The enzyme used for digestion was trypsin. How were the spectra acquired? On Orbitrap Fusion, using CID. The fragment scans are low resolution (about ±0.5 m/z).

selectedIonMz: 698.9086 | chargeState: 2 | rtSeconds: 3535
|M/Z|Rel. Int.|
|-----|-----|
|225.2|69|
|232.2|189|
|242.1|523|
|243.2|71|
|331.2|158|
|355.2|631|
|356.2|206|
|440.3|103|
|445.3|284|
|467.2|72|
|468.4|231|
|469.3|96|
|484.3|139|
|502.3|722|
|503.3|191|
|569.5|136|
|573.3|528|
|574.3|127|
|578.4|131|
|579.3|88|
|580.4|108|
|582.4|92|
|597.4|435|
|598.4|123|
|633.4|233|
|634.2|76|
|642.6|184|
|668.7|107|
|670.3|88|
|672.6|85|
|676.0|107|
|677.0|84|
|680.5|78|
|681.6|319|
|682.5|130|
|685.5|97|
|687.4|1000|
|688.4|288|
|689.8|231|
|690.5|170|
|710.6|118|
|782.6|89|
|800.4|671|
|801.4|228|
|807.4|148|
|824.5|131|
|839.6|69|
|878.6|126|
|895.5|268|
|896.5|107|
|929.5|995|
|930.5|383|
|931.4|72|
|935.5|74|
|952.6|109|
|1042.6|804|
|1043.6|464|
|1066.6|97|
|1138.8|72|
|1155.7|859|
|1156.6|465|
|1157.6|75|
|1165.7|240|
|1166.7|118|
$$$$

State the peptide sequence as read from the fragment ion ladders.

Precursor at m/z 698.9086 and 2+, hence neutral mass 1395.803 Da.

y ions in order from the C-terminus, measured from water plus a proton (19.018):
y2 232.2: +213.2 = tentatively G + R, or N + V, order unknown
y3 331.2: +99.0 = V
y4 445.3: +114.1 = N
y5 502.3: +57.0 = G
y6 573.3: +71.0 = A
y7 687.4: +114.1 = N
y8 800.4: +113.0 = L/I
y9 929.5: +129.1 = E
y10 1042.6: +113.1 = L/I
y11 1155.7: +113.1 = L/I
Last y ion to whole peptide (MH+): 241.1 = tentatively K/Q + L/I, order unknown

Reading the b ions from the N-terminus, with a proton (1.007) as the start:
b2 242.1: +241.1 = tentatively K/Q + L/I, order unknown
b3 355.2: +113.1 = L/I
b4 468.4: +113.2 = L/I
b5 597.4: +129.0 = E
b6 710.6: +113.2 = L/I
b7 824.5: +113.9 = N
b8 895.5: +71.0 = A
b9 952.6: +57.1 = G
b10 1066.6: +114.0 = N
b11 1165.7: +99.1 = V
From the end of the b ladder to the whole peptide (MH+, less water): 213.1 = tentatively G + R, or N + V, order unknown

What the steps support is {241.1}LLELNAGNV{213.2}; they leave the rest open. Read L as L or I.

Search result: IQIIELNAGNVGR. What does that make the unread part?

IQ weighs 241.143, for the gap of 241.1.
GR weighs 213.123, for the gap of 213.2.
Calculated mass 1395.783 Da; observed 1395.803 Da.

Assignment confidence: 99%
Fragment matches: 225.2 [b2-NH3], 232.2 [y2], 242.1 [b2], 331.2 [y3], 355.2 [b3], 356.2 [b3+i], 440.3 [a4], 445.3 [y4], 468.4 [b4], 469.3 [b4+i], 484.3 [y5-H2O], 502.3 [y5], 503.3 [y5+i], 569.5 [y11-H2O(2+) or a5], 573.3 [y6], 574.3 [y6+i], 578.4 [y11(2+)], 580.4 [b5-NH3], 597.4 [b5], 598.4 [b5+i], 642.6 [y12(2+)], 670.3 [y7-NH3], 687.4 [y7], 688.4 [y7+i], 689.8 [parent-H2O(2+)], 710.6 [b6], 800.4 [y8], 801.4 [y8+i], 807.4 [b7-NH3], 824.5 [b7], 878.6 [b8-NH3], 895.5 [b8], 896.5 [b8+i], 929.5 [y9], 930.5 [y9+i], 935.5 [b9-NH3], 952.6 [b9], 1042.6 [y10], 1043.6 [y10+i], 1066.6 [b10], 1155.7 [y11], 1156.6 [y11+i], 1165.7 [b11], 1166.7 [b11+i]